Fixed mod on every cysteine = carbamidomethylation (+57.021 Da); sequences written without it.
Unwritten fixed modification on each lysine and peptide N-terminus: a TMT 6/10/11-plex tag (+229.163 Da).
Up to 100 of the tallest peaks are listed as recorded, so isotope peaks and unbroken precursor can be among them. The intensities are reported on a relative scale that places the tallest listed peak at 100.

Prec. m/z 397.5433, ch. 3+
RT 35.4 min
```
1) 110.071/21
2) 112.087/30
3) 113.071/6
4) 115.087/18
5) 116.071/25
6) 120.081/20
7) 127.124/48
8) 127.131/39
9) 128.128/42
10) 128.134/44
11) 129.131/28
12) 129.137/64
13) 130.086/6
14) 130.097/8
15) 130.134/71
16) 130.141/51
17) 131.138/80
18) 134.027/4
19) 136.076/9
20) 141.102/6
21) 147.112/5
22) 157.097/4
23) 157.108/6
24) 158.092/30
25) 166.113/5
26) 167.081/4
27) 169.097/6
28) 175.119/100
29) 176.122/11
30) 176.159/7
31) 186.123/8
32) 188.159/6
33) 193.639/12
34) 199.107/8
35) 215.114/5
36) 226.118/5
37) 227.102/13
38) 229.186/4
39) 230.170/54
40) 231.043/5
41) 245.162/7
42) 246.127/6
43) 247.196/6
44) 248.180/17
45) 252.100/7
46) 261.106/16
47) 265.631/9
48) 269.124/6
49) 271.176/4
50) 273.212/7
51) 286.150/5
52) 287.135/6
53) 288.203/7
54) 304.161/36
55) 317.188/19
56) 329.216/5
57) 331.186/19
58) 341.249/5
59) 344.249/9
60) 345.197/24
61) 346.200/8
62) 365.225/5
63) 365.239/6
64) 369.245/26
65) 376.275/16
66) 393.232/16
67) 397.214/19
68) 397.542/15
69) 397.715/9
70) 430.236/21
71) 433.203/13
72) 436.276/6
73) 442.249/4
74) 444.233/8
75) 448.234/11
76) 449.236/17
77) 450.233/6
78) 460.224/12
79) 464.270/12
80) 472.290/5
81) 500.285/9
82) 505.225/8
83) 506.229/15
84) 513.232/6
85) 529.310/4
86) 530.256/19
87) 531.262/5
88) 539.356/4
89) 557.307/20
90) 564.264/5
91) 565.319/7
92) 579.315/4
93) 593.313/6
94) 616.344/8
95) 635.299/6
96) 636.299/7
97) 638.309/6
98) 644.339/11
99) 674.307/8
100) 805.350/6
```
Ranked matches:
- RMGSPEER: high
PTMs: only the fixed ones
Theoretical neutral mass: 1189.6076 Da
Share of listed intensity explained: 59%
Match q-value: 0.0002
Organism: Homo sapiens
Residues whose order the peaks leave open: G3-S4
Marked peaks:
m/z 112.087: imm(R-NH3)
m/z 127.124: reporter
m/z 127.131: reporter
m/z 128.128: reporter
m/z 128.134: reporter
m/z 129.131: reporter
m/z 129.137: reporter
m/z 130.134: reporter
m/z 130.141: reporter
m/z 131.138: reporter
m/z 157.108: y1-H2O
m/z 158.092: y1-NH3
m/z 175.119: y1
m/z 176.122: y1 13C
m/z 193.639: b1²⁺
m/z 230.170: intact tag
m/z 265.631: y4²⁺
m/z 286.150: y2-H2O
m/z 287.135: y2-NH3
m/z 304.161: y2
m/z 331.186: b4²⁺
m/z 397.542: precursor³⁺
m/z 433.203: y3
m/z 444.233: b6²⁺
m/z 500.285: b2-NH3
m/z 513.232: y4-NH3
m/z 530.256: y4
m/z 531.262: y4 13C
m/z 557.307: b3-NH3
m/z 644.339: b4-NH3
m/z 674.307: y6
m/z 805.350: y7

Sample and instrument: The sample was prepared from Homo sapiens. The sample: strain: MIA PaCa-2; material: cells. The digesting enzyme was trypsin. Acquisition was done on Q Exactive.